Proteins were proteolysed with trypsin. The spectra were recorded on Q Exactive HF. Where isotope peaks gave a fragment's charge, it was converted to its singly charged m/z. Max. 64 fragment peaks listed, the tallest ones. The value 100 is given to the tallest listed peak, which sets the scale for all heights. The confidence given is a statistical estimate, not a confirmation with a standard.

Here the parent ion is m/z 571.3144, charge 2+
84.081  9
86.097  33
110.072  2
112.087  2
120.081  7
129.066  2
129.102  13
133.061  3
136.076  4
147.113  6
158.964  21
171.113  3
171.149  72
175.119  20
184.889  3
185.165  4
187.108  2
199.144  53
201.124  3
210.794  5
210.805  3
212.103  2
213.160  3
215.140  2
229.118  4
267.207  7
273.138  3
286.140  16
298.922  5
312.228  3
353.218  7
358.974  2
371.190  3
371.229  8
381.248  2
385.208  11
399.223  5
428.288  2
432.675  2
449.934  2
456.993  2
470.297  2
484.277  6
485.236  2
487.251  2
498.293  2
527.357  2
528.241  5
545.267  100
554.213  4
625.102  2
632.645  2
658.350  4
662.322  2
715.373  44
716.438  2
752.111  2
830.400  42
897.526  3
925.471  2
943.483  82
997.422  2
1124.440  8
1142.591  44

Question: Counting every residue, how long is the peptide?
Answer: Its length is 11 residues.

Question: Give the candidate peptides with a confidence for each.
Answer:
1. VVLDGIPASDR (99%)

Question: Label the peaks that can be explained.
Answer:
m/z 175.119: y1
m/z 545.267: y5
m/z 273.138: y5++
m/z 658.350: y6
m/z 715.373: y7
m/z 830.400: y8
m/z 943.483: y9
m/z 199.144: b2
m/z 312.228: b3
m/z 484.277: b5
m/z 528.241: y5-NH3
m/z 925.471: y9-H2O
m/z 171.149: a2
m/z 171.113: internal GI
m/z 185.165: internal VL-CO
m/z 201.124: internal LD-CO
m/z 213.160: internal VL
m/z 229.118: internal LD
m/z 286.140: internal LDG
m/z 385.208: internal VLDG
m/z 399.223: internal LDGI
m/z 86.097: imm L/I
m/z 112.087: imm R-NH3